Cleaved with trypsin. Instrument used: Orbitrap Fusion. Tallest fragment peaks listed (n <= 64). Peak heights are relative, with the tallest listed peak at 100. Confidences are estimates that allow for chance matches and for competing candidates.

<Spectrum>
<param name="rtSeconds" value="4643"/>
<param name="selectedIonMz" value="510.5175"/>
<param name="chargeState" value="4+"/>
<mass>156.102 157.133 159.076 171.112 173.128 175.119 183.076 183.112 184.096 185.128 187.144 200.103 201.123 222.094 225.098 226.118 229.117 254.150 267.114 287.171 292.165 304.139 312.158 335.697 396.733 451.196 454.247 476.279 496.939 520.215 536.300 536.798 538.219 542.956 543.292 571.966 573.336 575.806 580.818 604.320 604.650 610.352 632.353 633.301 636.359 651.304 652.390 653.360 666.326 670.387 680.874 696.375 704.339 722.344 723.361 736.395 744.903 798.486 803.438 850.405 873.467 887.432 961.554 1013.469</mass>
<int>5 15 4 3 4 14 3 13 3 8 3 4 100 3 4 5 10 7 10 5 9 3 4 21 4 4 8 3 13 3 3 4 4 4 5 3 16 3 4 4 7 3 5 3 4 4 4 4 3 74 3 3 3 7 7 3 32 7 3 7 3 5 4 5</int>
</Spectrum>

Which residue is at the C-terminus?
R, arginine.

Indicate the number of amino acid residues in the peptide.
It contains 18 residues.

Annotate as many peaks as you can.
175.119 [y1] | 476.279 [y4] | 573.336 [y5] | 287.171 [y5^2] | 670.387 [y6] | 335.697 [y6^2] | 798.486 [y7] | 961.554 [y8] | 580.818 [y10^2] | 680.874 [y12^2] | 542.956 [y14^3] | 571.966 [y15^3] | 604.320 [y16^3] | 229.117 [b2] | 653.360 [y6-NH3] | 536.300 [y9-H2O^2] | 536.798 [y9-NH3^2] | 736.395 [y13-H2O^2] | 201.123 [a2] | 157.133 [internal-LA-CO] | 185.128 [internal-LA] | 200.103 [internal-AQ] | 225.098 [internal-SH] | 292.165 [internal-YK] | 651.304 [internal-PSHESL] | 543.292 [y14^3 13C] | 604.650 [y16^3 13C]

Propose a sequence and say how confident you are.
DLPSHESLAQYKPPTISR
Confidence: 99%

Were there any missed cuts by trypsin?
None were missed.

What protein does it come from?
Penicillin-binding protein 1A (mrca, Q5LQA6, Ruegeria pomeroyi), residues 37 to 54.